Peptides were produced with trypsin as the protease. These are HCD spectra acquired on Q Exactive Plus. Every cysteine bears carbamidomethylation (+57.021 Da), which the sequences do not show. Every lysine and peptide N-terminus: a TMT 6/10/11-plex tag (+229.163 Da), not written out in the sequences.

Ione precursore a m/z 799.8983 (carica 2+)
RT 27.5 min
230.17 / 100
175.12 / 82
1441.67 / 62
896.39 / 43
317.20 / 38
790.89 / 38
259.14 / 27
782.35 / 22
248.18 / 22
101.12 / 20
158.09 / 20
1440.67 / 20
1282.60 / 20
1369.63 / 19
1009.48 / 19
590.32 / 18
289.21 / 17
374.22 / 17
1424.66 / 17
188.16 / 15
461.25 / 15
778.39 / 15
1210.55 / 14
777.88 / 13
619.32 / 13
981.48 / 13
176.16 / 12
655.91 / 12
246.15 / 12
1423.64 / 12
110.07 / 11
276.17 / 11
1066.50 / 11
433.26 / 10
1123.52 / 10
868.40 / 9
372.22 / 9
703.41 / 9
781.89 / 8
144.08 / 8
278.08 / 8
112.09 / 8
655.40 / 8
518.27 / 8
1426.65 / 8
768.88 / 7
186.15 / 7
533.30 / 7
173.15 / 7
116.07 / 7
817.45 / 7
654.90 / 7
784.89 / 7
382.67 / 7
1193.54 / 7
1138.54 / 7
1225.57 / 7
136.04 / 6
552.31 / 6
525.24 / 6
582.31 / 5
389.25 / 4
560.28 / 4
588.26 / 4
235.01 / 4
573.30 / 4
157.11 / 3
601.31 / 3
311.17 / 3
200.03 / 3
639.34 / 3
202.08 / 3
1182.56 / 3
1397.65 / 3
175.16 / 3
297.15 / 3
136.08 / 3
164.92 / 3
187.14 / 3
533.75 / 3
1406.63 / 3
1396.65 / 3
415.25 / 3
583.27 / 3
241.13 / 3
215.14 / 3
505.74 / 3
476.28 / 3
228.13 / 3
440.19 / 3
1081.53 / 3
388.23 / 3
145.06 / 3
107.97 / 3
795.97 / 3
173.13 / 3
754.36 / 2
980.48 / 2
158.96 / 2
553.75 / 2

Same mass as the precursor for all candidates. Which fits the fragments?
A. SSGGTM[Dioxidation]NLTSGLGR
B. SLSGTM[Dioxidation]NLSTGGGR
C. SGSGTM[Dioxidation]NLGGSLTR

(C)
Matching the b and y ions to the spectrum gives 15 for A, 3 for B and 24 for C.

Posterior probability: 90%
Annotation:
ion	m/z
R-NH3 immonium	112.09
int GS	145.06
y1-H2O	157.11
y1-NH3	158.09
y1	175.12
int LT-CO	187.14
int GSG	202.08
int LT	215.14
int NL	228.13
cleaved tag	230.17
y2-NH3	259.14
y2	276.17
int M[Dioxidation]N	278.08
a1	289.21
b1	317.20
y3-NH3	372.22
b2	374.22
y3	389.25
a3	433.26
b3	461.25
y4	476.28
b4	518.27
y5	533.30
y6-NH3	573.30
y6	590.32
b5-H2O	601.31
b5	619.32
y7	703.41
a6	754.36
b6	782.35
parent-H2O++	790.89
y8	817.45
a7	868.40
b7	896.39
y9	980.48
a8	981.48
b8	1009.48
b9	1066.50
y10	1081.53
b10	1123.52
y11	1138.54
a11	1182.56
b11	1210.55
y12	1225.57
y13	1282.60